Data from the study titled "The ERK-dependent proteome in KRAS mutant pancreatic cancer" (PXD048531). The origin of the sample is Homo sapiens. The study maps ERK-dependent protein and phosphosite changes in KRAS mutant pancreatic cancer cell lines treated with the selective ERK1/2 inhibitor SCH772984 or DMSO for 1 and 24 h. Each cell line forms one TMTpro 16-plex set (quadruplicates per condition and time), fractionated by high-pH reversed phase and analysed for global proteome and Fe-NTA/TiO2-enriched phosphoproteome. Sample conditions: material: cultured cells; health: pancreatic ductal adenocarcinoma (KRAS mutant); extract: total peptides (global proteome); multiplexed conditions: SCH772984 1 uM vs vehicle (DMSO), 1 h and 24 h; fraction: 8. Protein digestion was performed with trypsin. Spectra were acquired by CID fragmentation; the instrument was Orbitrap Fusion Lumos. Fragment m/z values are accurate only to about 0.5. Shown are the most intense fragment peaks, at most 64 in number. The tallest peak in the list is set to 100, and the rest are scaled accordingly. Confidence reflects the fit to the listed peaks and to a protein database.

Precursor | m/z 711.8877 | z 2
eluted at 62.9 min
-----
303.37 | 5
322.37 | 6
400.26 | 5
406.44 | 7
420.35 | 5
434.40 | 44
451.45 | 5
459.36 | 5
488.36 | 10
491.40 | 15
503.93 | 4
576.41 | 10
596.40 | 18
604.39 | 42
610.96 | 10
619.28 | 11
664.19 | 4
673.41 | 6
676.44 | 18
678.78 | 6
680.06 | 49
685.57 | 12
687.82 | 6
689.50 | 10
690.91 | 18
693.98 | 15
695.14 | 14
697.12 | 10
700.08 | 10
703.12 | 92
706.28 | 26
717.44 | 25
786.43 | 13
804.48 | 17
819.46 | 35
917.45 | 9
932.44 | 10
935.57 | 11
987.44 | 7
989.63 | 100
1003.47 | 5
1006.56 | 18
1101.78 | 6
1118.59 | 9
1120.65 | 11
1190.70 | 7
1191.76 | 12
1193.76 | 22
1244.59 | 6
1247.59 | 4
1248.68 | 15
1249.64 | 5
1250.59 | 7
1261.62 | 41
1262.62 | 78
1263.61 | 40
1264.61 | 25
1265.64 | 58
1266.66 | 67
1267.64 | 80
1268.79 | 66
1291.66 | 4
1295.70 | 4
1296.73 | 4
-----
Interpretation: [+304.2071]-EGLLSMANAGR
How sure: confident, 99%
Theoretical neutral mass: 1421.7621 Da; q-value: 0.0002; Neutral mass: 1421.761 Da; Order not shown by the fragments: none
Explained peaks:
mz,ion
989.63,y10
703.12,p-H2O^2+
434.40,b1
604.39,b3
819.46,y8
706.28,y7
717.44,b4
1006.56,b7
804.48,b5
1248.68,b10
491.40,b2
786.43,b5-H2O
1191.76,b9
1120.65,b8
935.57,b6
619.28,y6
488.36,y5
576.41,a3
932.44,y9
689.50,a4
917.45,b6-H2O
303.37,y3
400.26,y4-NH3
1249.64,b10 13C